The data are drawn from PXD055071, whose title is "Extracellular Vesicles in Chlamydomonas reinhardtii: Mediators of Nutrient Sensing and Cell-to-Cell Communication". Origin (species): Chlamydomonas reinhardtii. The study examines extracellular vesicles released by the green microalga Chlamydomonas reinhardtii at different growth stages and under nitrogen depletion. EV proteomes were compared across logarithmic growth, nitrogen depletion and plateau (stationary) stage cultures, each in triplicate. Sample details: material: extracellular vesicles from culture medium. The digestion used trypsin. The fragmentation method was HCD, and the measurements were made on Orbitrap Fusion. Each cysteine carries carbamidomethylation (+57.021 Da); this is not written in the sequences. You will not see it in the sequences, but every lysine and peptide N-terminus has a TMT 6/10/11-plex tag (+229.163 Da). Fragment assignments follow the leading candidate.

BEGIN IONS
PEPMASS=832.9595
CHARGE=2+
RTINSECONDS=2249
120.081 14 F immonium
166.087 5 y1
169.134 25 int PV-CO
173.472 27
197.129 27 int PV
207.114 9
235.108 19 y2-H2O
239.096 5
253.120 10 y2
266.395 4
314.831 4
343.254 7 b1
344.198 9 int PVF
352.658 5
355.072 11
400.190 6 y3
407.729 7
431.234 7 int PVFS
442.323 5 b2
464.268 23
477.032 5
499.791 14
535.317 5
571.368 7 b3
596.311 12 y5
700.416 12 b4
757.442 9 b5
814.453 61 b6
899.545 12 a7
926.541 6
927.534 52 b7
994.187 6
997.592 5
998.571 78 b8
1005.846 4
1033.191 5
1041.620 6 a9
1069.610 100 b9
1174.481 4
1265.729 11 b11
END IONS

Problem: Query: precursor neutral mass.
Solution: 1663.904 Da [(m/z − 1.00728) × 2].

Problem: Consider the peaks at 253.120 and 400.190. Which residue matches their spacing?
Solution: Taking the difference yields 147.070, in agreement with phenylalanine (F), residue mass 147.068.

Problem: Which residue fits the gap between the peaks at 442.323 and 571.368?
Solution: The residue matching the gap of 129.045 is glutamate (E), residue mass 129.043.

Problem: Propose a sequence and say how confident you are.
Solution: LVEEGGLAAPVFSF (confidence 99%)

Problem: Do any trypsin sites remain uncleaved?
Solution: No site was missed.

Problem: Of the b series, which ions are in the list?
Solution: b1, b2, b3, b4, b5, b6, b7, b8, b9 and b11.

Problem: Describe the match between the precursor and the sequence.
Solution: Against the calculated m/z of 832.9585, the error is +1.2 ppm.